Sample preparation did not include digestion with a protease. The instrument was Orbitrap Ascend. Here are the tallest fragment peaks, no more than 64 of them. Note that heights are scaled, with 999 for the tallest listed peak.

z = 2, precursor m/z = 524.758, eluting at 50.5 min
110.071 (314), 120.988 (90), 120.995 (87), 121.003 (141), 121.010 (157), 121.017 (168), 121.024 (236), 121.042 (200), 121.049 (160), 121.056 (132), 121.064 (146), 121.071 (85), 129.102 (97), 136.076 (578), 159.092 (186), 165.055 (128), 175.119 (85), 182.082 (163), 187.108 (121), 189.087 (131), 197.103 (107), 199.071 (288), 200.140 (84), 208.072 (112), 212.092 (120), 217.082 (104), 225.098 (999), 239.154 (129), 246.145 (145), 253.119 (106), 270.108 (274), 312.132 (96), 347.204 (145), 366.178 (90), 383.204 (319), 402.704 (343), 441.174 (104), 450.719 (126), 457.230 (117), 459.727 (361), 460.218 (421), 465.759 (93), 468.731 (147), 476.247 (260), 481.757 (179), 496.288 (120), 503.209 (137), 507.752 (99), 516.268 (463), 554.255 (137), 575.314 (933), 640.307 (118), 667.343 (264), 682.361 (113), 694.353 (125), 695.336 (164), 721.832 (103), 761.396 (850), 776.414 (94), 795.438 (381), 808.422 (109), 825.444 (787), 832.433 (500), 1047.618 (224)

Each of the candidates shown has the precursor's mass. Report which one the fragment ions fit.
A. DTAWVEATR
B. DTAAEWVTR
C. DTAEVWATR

The answer is A. Totals of matched b and y ions: 7 for A, 4 for B and 5 for C.

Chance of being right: 99%
Labelled peaks: 159.092 imm. W | 175.119 y1 | 189.087 a2 | 199.071 b2-H2O | 217.082 b2 | 270.108 b3-H2O | 347.204 y3 | 476.247 y4 | 575.314 y5 | 761.396 y6 | 832.433 y7
Likely interfering peptide: SHSELIHNL, 2+, precursor 525.27. Ions: 225.098 b2 | 246.145 y2 | 312.132 b3 | 383.204 y3 | 441.174 b4 | 496.288 y4 | 554.255 b5 | 667.343 b6 | 825.444 y7